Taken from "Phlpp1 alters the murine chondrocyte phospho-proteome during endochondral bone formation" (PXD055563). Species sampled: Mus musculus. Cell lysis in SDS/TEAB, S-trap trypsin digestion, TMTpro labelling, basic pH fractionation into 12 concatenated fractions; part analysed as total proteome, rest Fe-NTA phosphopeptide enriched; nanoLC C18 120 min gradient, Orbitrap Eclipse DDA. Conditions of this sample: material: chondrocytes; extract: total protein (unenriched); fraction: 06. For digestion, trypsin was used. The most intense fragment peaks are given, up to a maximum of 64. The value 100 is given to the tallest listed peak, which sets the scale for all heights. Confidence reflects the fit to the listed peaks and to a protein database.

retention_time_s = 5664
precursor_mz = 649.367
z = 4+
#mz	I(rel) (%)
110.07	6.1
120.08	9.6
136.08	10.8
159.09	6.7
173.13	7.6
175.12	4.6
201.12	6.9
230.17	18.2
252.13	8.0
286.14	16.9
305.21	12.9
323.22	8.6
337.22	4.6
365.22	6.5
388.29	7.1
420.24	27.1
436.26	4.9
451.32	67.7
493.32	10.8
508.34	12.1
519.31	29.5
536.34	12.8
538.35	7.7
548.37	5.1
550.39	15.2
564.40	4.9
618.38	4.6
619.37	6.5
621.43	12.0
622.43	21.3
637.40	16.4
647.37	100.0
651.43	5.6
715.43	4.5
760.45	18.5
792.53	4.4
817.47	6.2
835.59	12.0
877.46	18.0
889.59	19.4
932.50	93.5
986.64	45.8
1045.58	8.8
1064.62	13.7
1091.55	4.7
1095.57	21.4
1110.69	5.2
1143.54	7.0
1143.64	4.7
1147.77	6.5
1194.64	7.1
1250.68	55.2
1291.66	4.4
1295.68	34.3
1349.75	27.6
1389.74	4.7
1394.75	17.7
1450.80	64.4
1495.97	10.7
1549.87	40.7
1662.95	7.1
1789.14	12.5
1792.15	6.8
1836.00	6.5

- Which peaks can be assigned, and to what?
  451.32 [y_1 +K[TMTpro]], 538.35 [y_2 +S], 651.43 [y_3 +L], 1064.62 [y_6 +C[Carbamidomethyl]RP], 1250.68 [y_8 +GE], 1349.75 [y_9 +V], 1450.80 [y_10 +T], 1549.87 [y_11 +V], 1662.95 [y_12 +I], 420.24 [b_1 +[TMTpro]-D], 519.31 [b_2 +V], 647.37 [b_3 +Q], 760.45 [b_4 +I], 817.47 [b_5 +G], 932.50 [b_6 +D], 1045.58 [b_7 +I], 619.37 [a_3], 173.13 [internal VT-CO], 201.12 [internal VT], 286.14 [internal IGD], 305.21 [cleaved tag]

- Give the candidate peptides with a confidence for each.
  [TMTpro]-DVQIGDIVTVGEC[Carbamidomethyl]RPLSK[TMTpro] (confidence 99%)

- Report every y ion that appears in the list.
  y1, y2, y3, y6, y8, y9, y10, y11 and y12.